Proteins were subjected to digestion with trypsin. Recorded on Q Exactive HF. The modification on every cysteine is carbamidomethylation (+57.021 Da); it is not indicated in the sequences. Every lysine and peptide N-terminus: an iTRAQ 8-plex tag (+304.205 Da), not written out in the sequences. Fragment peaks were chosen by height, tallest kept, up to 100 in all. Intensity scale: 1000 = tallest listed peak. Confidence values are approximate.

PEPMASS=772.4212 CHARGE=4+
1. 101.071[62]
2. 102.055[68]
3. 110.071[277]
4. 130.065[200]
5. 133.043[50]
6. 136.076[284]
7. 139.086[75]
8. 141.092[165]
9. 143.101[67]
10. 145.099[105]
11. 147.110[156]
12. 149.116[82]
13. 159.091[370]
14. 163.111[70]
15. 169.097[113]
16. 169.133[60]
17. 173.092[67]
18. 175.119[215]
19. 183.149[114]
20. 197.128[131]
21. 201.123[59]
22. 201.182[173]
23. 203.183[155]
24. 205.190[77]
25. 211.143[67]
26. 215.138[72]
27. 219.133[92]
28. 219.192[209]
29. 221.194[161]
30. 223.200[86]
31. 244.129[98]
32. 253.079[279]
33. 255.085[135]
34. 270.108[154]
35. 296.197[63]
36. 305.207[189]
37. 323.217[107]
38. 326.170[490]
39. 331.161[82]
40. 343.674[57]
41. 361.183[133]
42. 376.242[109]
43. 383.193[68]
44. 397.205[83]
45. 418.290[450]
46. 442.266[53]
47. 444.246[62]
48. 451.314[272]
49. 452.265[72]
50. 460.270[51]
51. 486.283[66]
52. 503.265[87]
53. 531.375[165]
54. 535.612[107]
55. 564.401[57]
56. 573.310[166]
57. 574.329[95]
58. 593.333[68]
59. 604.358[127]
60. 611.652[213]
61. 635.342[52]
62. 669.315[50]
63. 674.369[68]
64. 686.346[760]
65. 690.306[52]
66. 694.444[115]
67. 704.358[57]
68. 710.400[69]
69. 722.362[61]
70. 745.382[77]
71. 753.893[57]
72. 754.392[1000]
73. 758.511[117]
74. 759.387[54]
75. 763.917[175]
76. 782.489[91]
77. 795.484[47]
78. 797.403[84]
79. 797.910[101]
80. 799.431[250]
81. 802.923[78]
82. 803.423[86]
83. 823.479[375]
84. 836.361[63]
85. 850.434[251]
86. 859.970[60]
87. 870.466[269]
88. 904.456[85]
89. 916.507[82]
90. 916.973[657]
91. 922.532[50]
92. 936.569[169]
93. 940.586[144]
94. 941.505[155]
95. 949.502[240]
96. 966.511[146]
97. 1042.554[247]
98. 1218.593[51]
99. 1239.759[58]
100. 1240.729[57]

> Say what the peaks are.
175.119 y1 +R | 361.183 y3 +GE | 686.346 y6 +PVE | 343.674 y6++ | 799.431 y7 +I | 870.466 y8 +A | 941.505 y9 +A | 1042.554 y10 +T | 782.489 b4 | 460.270 b5++ +H | 574.329 b7++ +LD | 754.392 b11++ | 503.265 b11+++ | 802.923 b12++ +P | 535.612 b12+++ | 573.310 b13+++ +L | 916.973 b14++ +D | 611.652 b14+++ | 966.511 b15++ +V | 669.315 y6-NH3 | 745.382 b11-H2O++ | 244.129 internal TAA | 270.108 internal GDP | 326.170 internal DPL | 383.193 internal GDPL | 101.071 imm(Q) | 102.055 imm(E) | 110.071 imm(H) | 803.423 b12++ isotope

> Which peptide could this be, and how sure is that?
HQVLHLDSTGDPLDVITAAIPVEGER
Certainty: highly likely, 90%

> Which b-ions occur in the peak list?
b4, b5, b7, b11, b12, b13, b14 and b15.

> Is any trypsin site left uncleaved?
Zero.